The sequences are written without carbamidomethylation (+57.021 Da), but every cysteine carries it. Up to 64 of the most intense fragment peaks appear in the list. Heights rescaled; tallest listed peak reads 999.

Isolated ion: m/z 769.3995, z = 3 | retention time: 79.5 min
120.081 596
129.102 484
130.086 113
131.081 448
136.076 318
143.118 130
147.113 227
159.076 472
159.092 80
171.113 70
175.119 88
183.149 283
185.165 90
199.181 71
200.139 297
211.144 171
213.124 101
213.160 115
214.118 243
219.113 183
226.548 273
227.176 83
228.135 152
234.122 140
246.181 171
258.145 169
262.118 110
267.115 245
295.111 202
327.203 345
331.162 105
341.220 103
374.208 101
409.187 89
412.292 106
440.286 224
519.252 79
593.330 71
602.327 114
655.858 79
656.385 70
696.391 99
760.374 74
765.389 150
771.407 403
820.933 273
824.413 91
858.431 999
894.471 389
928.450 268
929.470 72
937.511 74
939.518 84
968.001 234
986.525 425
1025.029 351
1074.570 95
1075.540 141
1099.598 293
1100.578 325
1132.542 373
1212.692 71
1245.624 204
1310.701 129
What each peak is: 120.081 = immonium F, 129.102 = y1-H2O, 159.076 = b2, 131.081 = a2, 771.407 = y13++, 894.471 = y15++, 1025.029 = y17++, 136.076 = immonium Y, 820.933 = y14++, 968.001 = y16++, 147.113 = y1, 246.181 = y2, 258.145 = b3, 765.389 = b7, 130.086 = y1-NH3, 696.391 = y6, 1074.570 = y18++, 409.187 = int(NFF), 939.518 = y8, 519.252 = b5
Sequence: SAVNFFVSFRPDKDYSSIVK - 99%
PTMs: none
Calculated mass: 2305.1743 Da
Precursor error: +1.0 ppm
Explained intensity: 40%
Bonds covered: 10 of 19
From protein: Membrane protein insertase YidC (yidC, H9UCU1)
Observed mass: 2305.177 Da
Residues whose order the peaks leave open: S1-A2, S8-D12, K13-D14, Y15-I18

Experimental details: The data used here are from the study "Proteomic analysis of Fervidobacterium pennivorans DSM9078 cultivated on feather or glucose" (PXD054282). Sample source (organism): Fervidobacterium pennivorans DSM 9078. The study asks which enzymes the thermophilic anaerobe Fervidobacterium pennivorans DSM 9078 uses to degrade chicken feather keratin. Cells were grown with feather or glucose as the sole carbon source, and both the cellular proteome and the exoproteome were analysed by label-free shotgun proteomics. Sample conditions: strain: DSM 9078; genome: CP003260. Enzymatic digestion was performed using trypsin. Measured on Orbitrap Exploris 480.